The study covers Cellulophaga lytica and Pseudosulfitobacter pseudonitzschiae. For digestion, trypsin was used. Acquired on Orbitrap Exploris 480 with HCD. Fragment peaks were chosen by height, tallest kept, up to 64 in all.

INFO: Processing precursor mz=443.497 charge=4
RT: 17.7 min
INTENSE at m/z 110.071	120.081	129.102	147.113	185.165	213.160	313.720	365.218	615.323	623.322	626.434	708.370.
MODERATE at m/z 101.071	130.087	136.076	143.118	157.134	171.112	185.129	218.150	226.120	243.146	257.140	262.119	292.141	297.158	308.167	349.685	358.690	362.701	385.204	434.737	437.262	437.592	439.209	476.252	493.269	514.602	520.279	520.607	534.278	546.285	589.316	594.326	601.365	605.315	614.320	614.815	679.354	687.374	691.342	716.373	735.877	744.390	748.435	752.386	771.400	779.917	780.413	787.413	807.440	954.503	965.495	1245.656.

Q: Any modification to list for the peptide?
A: No reportable modification.

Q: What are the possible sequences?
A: VIANKPGHFVNTQFAK (99%)

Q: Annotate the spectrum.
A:
y1 147.113
y2 218.150
y3 365.218
y4 493.269
y5 594.326
y6 708.370
y7 807.440
y8 954.503
y9++ 546.285
y11 1245.656
y11++ 623.322
y12++ 687.374
y13++ 744.390
y14++ 779.917
y14+++ 520.279
b2 213.160
b11++ 589.316
y1-H2O 129.102
y1-NH3 130.087
y4-NH3 476.252
y6-NH3 691.342
y11-H2O++ 614.320
y11-NH3++ 614.815
y13-NH3++ 735.877
y14-NH3++ 771.400
a2 185.165
internal IA-CO 157.134
internal IA 185.129
internal NK 243.146
internal PGH 292.141
internal PGHF 439.209
immonium Q 101.071
immonium H 110.071
immonium F 120.081
y14++ 13C 780.413

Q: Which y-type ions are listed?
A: y1, y2, y3, y4, y5, y6, y7, y8, y9, y11, y12, y13 and y14.

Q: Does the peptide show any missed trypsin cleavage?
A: No.